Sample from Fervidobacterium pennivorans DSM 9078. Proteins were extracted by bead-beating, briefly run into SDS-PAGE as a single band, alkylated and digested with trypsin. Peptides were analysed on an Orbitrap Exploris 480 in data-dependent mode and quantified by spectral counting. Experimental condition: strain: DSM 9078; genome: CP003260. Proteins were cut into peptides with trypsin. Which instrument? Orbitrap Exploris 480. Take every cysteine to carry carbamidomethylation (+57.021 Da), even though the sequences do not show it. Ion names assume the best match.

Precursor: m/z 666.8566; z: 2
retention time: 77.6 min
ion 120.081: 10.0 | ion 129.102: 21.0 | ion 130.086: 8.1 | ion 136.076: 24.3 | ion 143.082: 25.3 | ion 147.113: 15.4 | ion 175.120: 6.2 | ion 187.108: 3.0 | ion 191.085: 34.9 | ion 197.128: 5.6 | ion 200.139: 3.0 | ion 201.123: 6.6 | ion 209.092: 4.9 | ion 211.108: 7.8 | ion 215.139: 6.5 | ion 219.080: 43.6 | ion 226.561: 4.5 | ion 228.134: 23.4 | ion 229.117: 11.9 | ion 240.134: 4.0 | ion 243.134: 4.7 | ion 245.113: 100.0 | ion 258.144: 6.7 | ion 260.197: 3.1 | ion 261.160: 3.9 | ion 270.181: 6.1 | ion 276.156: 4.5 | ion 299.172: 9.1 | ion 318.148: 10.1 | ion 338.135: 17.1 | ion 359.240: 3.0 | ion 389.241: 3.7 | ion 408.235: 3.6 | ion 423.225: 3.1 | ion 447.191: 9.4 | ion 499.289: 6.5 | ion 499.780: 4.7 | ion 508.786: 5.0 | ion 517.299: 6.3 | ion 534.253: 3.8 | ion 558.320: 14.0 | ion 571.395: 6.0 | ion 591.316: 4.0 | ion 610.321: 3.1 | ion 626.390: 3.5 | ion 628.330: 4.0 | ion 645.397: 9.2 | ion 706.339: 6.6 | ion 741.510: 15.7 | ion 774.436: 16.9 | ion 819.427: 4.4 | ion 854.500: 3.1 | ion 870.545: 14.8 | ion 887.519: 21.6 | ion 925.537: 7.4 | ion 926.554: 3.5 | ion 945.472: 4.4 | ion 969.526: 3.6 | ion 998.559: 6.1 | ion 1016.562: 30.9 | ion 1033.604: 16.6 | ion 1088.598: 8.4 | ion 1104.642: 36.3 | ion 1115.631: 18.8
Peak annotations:
- 129.102: a2
- 136.076: imm Y
- 245.113: y2
- 270.181: b3
- 447.191: DAYP internal
- 626.390: b6
- 854.500: b8
- 925.537: b9
- 1088.598: b10
Assignment: VGLLDKIDAYPE, 0.45; or VSRESLEKQEK, 0.10
The evidence is split between these peptides.